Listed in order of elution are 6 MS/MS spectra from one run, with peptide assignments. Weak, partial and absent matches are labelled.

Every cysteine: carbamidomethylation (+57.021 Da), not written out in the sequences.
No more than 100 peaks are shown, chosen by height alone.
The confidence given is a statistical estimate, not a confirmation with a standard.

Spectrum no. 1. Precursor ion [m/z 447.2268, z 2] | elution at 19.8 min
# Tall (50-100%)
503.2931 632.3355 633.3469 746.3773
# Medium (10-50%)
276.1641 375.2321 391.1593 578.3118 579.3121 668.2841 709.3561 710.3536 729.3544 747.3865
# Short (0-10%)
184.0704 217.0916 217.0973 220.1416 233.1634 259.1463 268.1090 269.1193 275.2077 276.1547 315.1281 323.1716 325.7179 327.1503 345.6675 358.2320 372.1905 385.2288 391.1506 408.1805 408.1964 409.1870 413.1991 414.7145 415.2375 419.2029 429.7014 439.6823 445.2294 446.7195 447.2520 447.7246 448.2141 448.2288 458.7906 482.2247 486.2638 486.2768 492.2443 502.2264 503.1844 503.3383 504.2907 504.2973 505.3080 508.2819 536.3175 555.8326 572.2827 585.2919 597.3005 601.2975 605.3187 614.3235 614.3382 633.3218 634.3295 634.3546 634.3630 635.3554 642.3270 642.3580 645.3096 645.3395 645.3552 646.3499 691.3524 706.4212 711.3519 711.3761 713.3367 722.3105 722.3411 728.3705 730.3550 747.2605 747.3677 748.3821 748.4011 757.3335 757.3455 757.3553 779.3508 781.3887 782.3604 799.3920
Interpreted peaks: y2 (276.16), y3 (375.23), y4 (503.29), y5 (632.34), y6 (746.38), b3 (391.16), y4-NH3 (486.26), y5-H2O (614.32), y6-H2O (728.37), y6-NH3 (729.35), y4 isotope (504.30), y6-NH3 isotope (730.36), y6 isotope (747.39)
Candidates, best first:
#1 FNEQVTR	fairly high, 85%
Species: Candidatus Lokiarchaeum | Measured neutral mass: 892.439 Da | Order not shown by the fragments: T6-R7

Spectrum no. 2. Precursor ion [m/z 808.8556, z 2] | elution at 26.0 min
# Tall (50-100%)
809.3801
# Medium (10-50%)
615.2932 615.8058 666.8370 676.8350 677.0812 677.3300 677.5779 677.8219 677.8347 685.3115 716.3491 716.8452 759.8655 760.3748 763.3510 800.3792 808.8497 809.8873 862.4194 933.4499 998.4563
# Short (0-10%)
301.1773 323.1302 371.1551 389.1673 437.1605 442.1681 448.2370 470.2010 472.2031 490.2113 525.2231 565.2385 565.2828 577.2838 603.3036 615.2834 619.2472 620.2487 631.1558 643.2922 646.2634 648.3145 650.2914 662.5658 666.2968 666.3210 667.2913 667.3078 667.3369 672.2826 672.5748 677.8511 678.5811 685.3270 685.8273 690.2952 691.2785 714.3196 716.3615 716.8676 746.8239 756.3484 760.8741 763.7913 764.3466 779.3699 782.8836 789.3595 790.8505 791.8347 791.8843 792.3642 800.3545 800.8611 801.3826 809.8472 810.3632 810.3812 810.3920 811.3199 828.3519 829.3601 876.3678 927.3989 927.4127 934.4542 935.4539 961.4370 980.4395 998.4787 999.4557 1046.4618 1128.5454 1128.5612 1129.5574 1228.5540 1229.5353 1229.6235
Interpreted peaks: none made
Candidates, best first: no peptide assigned
Measured neutral mass: 1615.697 Da

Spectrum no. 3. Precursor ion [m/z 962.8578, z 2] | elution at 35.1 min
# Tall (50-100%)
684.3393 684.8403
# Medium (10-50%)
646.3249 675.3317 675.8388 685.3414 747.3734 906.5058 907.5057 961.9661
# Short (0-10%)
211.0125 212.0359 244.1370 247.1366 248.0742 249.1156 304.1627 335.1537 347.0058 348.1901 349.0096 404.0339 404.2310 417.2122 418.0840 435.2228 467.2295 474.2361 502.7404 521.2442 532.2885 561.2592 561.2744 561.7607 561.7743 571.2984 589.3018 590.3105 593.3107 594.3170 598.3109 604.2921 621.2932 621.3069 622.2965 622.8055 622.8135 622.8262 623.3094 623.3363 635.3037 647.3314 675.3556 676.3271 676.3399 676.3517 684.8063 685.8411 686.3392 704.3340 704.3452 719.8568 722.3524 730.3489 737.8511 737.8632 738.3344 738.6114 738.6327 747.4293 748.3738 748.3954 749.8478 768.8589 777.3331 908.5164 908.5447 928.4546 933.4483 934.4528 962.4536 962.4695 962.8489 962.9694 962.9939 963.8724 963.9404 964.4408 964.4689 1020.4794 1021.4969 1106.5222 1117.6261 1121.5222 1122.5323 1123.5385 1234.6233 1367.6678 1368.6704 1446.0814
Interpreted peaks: none made
Candidates, best first: unknown
Measured neutral mass: 1923.701 Da

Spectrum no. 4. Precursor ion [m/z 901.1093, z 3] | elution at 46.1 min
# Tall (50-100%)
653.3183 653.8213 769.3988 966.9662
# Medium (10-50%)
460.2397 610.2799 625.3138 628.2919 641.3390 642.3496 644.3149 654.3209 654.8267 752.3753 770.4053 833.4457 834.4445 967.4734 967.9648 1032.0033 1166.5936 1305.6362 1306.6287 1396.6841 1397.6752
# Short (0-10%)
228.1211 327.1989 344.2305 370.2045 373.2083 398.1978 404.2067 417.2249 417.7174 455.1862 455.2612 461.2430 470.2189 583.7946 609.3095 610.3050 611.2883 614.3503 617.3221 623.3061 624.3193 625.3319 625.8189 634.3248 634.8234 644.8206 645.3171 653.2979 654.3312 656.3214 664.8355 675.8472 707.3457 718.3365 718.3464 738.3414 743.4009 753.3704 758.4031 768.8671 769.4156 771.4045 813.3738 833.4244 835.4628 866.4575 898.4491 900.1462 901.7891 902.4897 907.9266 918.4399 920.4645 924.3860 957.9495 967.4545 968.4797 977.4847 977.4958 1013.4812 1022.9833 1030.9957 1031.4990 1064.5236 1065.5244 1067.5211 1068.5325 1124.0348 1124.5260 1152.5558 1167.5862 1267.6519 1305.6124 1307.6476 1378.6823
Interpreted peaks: none made
Candidates, best first: no confident match
Measured neutral mass: 2700.306 Da

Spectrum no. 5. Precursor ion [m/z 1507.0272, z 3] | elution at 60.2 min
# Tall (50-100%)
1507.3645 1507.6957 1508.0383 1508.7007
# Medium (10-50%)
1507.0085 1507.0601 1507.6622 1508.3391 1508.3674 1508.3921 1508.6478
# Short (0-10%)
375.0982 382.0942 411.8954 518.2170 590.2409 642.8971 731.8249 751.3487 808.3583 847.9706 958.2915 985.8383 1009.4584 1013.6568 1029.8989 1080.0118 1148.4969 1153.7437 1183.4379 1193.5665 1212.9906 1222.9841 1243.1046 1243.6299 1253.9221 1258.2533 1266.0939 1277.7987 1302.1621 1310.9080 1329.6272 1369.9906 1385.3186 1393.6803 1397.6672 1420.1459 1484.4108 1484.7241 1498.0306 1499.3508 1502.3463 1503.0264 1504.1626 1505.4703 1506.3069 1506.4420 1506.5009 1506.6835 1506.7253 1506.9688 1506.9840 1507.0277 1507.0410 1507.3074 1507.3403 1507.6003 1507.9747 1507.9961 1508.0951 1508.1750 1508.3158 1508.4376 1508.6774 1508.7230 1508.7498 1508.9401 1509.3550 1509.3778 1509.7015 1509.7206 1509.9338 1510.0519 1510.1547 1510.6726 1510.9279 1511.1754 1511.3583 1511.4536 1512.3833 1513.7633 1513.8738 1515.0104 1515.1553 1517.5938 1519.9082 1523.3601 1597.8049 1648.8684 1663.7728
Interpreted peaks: none made
Candidates, best first: unassigned
Measured neutral mass: 4518.060 Da

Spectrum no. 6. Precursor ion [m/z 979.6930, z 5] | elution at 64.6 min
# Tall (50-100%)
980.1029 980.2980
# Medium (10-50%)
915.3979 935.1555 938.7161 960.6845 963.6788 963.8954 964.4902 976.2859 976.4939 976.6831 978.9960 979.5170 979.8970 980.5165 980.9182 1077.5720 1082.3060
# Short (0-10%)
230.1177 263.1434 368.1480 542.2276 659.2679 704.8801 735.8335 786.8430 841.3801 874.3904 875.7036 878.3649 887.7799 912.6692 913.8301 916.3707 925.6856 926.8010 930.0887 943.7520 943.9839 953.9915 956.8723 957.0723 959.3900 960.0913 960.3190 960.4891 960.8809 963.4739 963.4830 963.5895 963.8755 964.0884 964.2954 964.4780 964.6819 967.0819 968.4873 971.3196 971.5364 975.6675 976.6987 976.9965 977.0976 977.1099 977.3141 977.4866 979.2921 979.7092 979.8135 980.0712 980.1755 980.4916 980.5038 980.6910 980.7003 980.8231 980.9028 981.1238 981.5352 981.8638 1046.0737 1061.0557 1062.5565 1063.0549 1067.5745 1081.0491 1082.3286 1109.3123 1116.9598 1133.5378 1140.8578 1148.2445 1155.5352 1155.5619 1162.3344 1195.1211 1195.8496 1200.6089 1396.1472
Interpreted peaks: none made
Candidates, best first: not identified
Measured neutral mass: 4893.429 Da

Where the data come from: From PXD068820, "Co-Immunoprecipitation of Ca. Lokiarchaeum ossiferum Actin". Taxonomy: Candidatus Lokiarchaeum ossiferum. Sample conditions: material: formaldehyde-crosslinked cell lysate; treatment: anti-Lokiactin antibody pull-down; extract: immunoprecipitation, on-bead digest. Proteins were proteolysed with trypsin. Run on timsTOF HT.